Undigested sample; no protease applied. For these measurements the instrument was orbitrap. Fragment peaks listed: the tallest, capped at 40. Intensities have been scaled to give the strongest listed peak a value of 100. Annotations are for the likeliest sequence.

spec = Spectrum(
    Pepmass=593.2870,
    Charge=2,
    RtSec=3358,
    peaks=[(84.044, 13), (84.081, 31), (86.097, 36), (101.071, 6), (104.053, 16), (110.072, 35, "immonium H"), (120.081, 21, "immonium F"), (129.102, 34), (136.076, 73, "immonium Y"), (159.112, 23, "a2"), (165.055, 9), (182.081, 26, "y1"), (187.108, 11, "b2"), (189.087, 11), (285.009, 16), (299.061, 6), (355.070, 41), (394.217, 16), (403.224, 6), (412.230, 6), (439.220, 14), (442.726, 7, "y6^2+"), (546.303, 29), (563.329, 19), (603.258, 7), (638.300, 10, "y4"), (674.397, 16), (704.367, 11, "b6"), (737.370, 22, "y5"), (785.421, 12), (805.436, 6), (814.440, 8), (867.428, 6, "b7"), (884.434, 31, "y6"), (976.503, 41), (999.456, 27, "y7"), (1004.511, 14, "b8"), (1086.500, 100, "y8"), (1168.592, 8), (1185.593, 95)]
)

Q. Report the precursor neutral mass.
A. M = (m/z − 1.00728) × 2 = 1184.559 Da.

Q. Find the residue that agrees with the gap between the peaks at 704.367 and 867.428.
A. The gap amounts to 163.061; the matching residue is tyrosine (Y) at residue mass 163.063.

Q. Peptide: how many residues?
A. 9 residues long.

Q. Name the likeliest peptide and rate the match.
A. VSDFVRYHY
How sure: 0.99

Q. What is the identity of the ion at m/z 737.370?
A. At m/z 737.370: y5, corresponding to the last 5 residues (VRYHY), charge 1+.

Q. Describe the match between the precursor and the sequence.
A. Theory gives m/z 593.2880; the error is then -1.7 ppm.

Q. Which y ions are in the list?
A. y1, y4, y5, y6, y7 and y8.

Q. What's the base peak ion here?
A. m/z 1086.500 is due to y8, that is, the last 8 residues (SDFVRYHY), charge 1+.